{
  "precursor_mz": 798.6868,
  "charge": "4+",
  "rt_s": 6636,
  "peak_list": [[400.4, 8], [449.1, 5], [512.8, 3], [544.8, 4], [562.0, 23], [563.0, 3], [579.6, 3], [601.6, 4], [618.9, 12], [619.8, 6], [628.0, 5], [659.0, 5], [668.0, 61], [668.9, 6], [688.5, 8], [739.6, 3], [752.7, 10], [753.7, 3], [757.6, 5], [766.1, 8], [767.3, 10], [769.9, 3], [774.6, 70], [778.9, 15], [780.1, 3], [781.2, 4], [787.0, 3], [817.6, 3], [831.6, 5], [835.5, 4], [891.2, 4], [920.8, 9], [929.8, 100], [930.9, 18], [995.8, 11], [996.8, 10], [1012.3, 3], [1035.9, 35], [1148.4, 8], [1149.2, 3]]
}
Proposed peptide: [TMT6plex]-IAC[Carbamidomethyl]RS[Phospho]PQPDPVGTPTIFK[TMT6plex]PQSK[TMT6plex]
Est. probability: 85%
Modifications: a TMT 6/10/11-plex tag on the N-terminus, carbamidomethylation on C3, phosphorylation on S5, a TMT 6/10/11-plex tag on K18 and a TMT 6/10/11-plex tag on K22; Elemental formula: C131[13C]12H235N33[15N]3O41PS; Monoisotopic mass: 3190.7182 Da; Mass error: -0.0 ppm; Share of listed intensity explained: 68%; Backbone bonds with an ion: 6 of 21; Protein's organism: Homo sapiens
Assignments: b5-H3PO4^2+ 400.4; b7-H3PO4^2+ 512.8; b7^2+ 562.0; b9-H3PO4^2+ 618.9; b9^2+ 668.0; y4 688.5; y9^2+ 752.7; p-H3PO4^4+ 774.6; y11^2+ 831.6; y13^2+ 929.8; y15^2+ 1035.9; y17^2+ 1148.4

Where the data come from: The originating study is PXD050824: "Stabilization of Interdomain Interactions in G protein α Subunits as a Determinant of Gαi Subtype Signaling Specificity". Derived from Homo sapiens. On-bead tryptic digestion of proximity-labeled proteins, TMT 11-plex labeling, high-pH reversed-phase fractionation into eight fractions; nanoLC C18 50 cm, Orbitrap Fusion with multinotch SPS-MS3 quantitation. Protease: trypsin. The instrument in this experiment was Orbitrap Fusion; ions were fragmented by CID. The fragment scans are low resolution (about ±0.5 m/z).